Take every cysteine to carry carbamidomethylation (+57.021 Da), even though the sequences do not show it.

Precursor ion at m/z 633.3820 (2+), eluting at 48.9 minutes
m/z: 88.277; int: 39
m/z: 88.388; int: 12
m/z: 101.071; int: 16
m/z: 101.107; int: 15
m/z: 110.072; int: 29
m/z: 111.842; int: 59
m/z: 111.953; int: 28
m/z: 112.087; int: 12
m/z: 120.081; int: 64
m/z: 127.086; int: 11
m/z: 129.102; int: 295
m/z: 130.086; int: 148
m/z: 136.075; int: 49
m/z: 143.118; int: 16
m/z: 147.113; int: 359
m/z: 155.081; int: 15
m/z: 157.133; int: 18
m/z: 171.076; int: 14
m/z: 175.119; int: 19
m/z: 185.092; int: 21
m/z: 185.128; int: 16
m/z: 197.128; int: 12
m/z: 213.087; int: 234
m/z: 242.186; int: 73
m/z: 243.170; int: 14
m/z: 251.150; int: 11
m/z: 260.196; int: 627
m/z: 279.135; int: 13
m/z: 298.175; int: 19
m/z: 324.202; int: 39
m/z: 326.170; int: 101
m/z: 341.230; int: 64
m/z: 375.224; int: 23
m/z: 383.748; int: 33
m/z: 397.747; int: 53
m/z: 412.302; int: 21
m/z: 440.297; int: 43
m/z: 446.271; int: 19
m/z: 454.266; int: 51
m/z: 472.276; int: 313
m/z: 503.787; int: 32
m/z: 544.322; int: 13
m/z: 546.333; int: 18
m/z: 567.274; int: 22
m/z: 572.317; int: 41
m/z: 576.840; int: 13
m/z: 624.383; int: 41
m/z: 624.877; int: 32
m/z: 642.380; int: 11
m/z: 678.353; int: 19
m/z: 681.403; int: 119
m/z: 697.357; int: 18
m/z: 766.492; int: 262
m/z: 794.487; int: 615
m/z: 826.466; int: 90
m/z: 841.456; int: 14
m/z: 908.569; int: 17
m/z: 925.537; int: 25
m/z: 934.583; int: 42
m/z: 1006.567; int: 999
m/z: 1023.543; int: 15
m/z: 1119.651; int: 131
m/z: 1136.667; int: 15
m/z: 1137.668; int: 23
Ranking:
* LARVPSGLPDLK [99%]
Modifications: none
Formula: C57H100N16O16
Mass error: -0.7 ppm
Share of listed intensity explained: 87%
Bonds covered: 10 of 11
Protein match: Biglycan (BGN, P21810)
Protein positions: 289-300
Taxon: Homo sapiens
Measured neutral mass: 1264.749 Da
Peak labels:
1006.567	b10
260.196	y2
794.487	b8
147.113	y1
472.276	y4
129.102	y1-H2O
766.492	a8
213.087	internal PD
130.086	y1-NH3
1119.651	b11
681.403	b7
326.170	internal LPD
826.466	y8
242.186	y2-H2O
341.230	b3
397.747	b8²⁺
454.266	y4-H2O
440.297	b4
624.383	b6
324.202	b3-NH3
503.787	b10²⁺
925.537	y9
375.224	y3
567.274	internal PSGLPD
412.302	a4
185.092	internal PS
446.271	b9²⁺
157.133	a2
185.128	b2
101.107	immonium K
243.170	y2-NH3
576.840	y11²⁺
112.087	immonium R-NH3
197.128	internal VP
642.380	y6

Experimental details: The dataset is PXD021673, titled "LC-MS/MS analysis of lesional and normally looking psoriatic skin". The sample comes from Homo sapiens. The sample: material: healthy skin; clinical group: healthy volunteer. Digestion enzyme: trypsin. Fragmentation was carried out by HCD, with Q Exactive as the instrument.